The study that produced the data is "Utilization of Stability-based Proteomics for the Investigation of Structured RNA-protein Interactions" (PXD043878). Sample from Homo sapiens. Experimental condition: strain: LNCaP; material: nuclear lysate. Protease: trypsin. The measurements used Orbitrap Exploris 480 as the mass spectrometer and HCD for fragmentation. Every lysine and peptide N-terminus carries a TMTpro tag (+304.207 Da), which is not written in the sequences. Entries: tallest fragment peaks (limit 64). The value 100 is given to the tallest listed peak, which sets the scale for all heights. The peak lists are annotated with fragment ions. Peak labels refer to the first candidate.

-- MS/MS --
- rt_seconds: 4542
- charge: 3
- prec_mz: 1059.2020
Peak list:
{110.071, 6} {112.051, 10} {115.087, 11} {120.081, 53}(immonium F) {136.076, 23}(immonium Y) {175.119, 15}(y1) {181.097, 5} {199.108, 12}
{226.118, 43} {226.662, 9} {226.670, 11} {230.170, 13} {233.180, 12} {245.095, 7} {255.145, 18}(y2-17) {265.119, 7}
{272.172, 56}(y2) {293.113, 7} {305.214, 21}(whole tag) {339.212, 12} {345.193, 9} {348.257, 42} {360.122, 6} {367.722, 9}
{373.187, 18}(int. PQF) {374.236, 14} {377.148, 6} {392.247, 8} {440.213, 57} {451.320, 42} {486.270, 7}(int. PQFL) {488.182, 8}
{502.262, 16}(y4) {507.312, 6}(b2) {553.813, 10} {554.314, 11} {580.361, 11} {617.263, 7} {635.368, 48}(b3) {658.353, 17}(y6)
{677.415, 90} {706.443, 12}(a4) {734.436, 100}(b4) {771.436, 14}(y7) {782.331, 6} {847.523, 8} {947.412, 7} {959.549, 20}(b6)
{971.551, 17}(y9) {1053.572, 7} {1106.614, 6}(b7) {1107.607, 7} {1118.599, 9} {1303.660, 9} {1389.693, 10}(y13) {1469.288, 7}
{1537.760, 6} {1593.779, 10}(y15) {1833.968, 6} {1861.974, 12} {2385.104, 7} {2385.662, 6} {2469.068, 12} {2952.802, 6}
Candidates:
- TTQVPQFLYEAGFSSEDSIIGVTEPR 99%
PTMs: only the fixed ones | Calculated mass: 3174.6046 Da | Bond coverage: 13 of 25 | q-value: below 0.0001 | From protein: Probable ATP-dependent RNA helicase DHX37 (DHX37, Q8IY37) | Position in protein: 282-307 | Species: Homo sapiens | Measured neutral mass: 3174.584 Da